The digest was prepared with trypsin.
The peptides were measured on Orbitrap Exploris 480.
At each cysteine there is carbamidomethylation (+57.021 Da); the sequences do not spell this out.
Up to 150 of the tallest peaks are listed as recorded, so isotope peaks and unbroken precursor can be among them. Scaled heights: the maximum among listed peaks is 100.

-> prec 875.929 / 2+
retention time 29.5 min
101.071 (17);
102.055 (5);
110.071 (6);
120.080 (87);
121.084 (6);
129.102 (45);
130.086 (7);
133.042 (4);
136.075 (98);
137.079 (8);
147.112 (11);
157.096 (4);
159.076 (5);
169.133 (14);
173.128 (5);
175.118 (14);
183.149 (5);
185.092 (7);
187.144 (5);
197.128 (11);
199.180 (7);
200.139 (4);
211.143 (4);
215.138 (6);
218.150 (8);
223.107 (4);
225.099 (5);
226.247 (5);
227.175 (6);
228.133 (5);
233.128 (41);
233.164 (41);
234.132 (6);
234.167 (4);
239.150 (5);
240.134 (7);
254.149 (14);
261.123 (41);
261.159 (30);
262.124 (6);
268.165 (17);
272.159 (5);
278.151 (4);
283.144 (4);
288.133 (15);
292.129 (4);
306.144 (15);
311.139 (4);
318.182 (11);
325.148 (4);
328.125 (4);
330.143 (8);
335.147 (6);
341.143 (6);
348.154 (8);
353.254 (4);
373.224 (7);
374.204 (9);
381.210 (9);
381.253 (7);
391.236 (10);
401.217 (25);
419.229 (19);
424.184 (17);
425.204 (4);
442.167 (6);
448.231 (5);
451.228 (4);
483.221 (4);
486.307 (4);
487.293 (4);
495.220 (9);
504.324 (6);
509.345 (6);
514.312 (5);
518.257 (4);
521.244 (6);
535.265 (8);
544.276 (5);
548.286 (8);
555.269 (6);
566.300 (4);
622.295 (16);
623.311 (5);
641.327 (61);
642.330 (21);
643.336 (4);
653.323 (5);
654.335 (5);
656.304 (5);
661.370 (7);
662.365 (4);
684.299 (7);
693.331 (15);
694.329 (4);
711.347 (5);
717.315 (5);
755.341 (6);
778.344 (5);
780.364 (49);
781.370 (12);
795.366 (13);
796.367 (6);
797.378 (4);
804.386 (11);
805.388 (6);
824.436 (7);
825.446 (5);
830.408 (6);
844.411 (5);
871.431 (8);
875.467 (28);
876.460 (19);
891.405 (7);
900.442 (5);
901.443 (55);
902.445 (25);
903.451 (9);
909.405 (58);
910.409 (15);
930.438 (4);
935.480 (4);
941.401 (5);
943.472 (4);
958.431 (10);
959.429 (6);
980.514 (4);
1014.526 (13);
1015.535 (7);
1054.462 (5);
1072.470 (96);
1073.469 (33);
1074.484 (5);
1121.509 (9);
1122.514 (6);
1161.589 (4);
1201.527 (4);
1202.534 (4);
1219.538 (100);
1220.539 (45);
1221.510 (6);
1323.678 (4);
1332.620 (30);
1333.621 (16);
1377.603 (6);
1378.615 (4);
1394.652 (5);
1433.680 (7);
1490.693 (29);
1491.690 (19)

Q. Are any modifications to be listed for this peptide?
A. No, none.

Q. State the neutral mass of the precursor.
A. Evaluating 2 × (m/z − 1.00728) gives 1749.843 Da.

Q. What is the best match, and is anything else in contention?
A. IFGTLFYESASSICR
Certainty: secure
Lower-ranked matches: none close

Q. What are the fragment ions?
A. imm(E) 102.055 | imm(F) 120.080 | imm(F) iso1 121.084 | imm(C(cam)) 133.042 | imm(Y) 136.075 | imm(Y) iso1 137.079 | int. GT 159.076 | y1 175.118 | int. TL-CO 187.144 | int. TL-H2O 197.128 | int. TL 215.138 | a2 233.164 | a2 iso1 234.167 | int. GTL-H2O 254.149 | b2 261.159 | int. GTL 272.159 | int. FY-CO 283.144 | int. FGT-H2O 288.133 | int. FGT 306.144 | int. FY 311.139 | b3 318.182 | y2 335.147 | a4 391.236 | b4-H2O 401.217 | b4 419.229 | y3 448.231 | y4 535.265 | y5 622.295 | b6-H2O 661.370 | y6 693.331 | y6 iso1 694.329 | y7 780.364 | y7 iso1 781.370 | b7-H2O 824.436 | b7-H2O iso1 825.446 | y8-H2O 891.405 | y8 909.405 | y8 iso1 910.409 | y9-H2O 1054.462 | y9 1072.470 | y9 iso1 1073.469 | y10-H2O 1201.527 | y10-H2O iso1 1202.534 | y10 1219.538 | y10 iso1 1220.539 | y11 1332.620 | y11 iso1 1333.621 | y12 1433.680 | y13 1490.693 | y13 iso1 1491.690